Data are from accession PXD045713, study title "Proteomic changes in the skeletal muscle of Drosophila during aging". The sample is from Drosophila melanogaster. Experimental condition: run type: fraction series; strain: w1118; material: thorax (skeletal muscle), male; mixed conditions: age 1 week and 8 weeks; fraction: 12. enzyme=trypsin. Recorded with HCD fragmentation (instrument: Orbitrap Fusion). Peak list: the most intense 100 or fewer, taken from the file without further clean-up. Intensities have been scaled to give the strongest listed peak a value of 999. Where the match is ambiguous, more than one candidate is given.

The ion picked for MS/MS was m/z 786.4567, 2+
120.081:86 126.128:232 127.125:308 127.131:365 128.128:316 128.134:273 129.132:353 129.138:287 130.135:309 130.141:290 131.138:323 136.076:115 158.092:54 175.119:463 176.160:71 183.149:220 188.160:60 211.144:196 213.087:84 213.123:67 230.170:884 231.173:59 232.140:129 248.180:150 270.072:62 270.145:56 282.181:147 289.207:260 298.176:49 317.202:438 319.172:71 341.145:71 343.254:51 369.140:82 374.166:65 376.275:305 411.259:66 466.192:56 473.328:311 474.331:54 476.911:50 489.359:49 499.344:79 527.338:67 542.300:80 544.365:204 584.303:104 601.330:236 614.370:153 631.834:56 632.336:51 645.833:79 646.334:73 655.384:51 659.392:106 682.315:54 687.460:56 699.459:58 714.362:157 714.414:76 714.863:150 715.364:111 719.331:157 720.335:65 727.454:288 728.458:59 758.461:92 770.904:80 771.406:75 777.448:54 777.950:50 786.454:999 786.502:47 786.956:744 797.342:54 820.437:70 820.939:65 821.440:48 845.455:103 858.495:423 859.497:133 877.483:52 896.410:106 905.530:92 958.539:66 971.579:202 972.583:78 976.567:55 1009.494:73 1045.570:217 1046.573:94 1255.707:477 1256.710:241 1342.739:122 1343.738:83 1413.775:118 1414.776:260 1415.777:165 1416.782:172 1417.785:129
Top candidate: [TMT6plex]-SPISLMIPITDR
Reliability: 99%
Other contenders: none close
Modifications: a TMT 6/10/11-plex tag on the N-terminus
Elemental formula: C67[13C]4H123N16[15N]O20S
Theoretical neutral mass: 1570.8956 Da
Matched intensity: 64%
Bonds covered: 7 of 11
Order not fixed by the main ion series: P2-I3, P8-D11
Fragment annotation: {"126.13": "reporter ion", "127.13": "reporter ion", "127.13": "reporter ion", "128.13": "reporter ion", "128.13": "reporter ion", "129.13": "reporter ion", "129.14": "reporter ion", "130.14": "reporter ion", "130.14": "reporter ion", "131.14": "reporter ion", "158.09": "y1-NH3", "175.12": "y1", "230.17": "whole tag", "231.17": "whole tag iso1", "289.21": "a1", "298.18": "internal-PIS", "317.20": "b1", "374.17": "y3-NH3", "411.26": "internal-PISL", "499.34": "a3", "527.34": "b3", "542.30": "internal-PISLM", "584.30": "y5-NH3", "601.33": "y5", "614.37": "b4", "655.38": "internal-PISLMI", "699.46": "a5", "714.41": "y6", "727.45": "b5", "728.46": "b5 iso1", "777.45": "p-H2O^2", "777.95": "p-H2O^2 iso1", "786.45": "p^2", "786.96": "p^2 iso1", "845.46": "y7", "858.50": "b6", "859.50": "b6 iso1", "958.54": "y8", "971.58": "b7", "972.58": "b7 iso1", "1045.57": "y9", "1046.57": "y9 iso1", "1255.71": "y11", "1256.71": "y11 iso1"}